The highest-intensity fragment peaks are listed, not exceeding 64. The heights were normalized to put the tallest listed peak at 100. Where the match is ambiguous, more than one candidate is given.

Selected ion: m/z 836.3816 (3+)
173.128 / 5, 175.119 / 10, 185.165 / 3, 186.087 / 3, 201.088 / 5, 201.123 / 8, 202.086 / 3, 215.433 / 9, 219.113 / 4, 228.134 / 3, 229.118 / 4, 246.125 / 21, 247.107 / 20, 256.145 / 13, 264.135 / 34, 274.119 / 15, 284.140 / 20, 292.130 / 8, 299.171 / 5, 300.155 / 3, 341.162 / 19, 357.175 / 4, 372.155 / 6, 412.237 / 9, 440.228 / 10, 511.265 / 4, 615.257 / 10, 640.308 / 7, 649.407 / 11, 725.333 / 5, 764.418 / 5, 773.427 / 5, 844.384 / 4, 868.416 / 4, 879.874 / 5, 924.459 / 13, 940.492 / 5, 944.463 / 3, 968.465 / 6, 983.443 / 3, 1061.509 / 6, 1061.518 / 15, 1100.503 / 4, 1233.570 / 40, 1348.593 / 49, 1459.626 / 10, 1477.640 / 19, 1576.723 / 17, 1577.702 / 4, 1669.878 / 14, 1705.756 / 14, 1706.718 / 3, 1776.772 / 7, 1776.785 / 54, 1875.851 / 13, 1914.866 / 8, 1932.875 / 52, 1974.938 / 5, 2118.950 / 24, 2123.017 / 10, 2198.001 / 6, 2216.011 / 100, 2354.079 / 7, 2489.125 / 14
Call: QYPWGVAEVEN[Deamidated]GDHC[Carbamidomethyl]DFTLLR
Chance of being right: 0.99
Formula: C111H159N29O36S
Monoisotopic mass: 2506.1223 Da
Error: +0.3 ppm
Explained intensity: 76%
Backbone bonds with an ion: 14 of 20
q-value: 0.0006
From protein: Septin-7 (septin7b, Q4V8R9)
Precursor neutral mass: 2506.123 Da
Residues whose order the peaks leave open: Q1-Y2, G12-D13, C15-D16, F17-L20
Fragment assignments:
y19 2216.011
y15 1776.785
y17 1932.875
y11 1348.593
y10 1233.570
a2 264.135
y18 2118.950
PW internal 284.140
PWG internal 341.162
y12 1477.640
y13 1576.723
b2-18 274.119
y8 1061.518
y14 1705.756
y7 924.459
y16 1875.851
PW-28 internal 256.145
y5 649.407
PWGV internal 440.228
y12-18 1459.626
b5-17 615.257
y1 175.119
b2 292.130
EV-28 internal 201.123
y17-18 1914.866
PWGVAE internal 640.308
y19-18 2198.001
b3-17 372.155
AE internal 201.088
EV internal 229.118
y14-18^2 844.384
PWGVA internal 511.265
GVAE internal 357.175
VAE internal 300.155
GVA internal 228.134

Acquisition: The sample derives from Danio rerio. The sample: material: regenerating mandible tissue. Protease used: trypsin. MS used: Q Exactive HF. Fragment peaks have been charge-reduced to 1+ wherever their charge could be determined.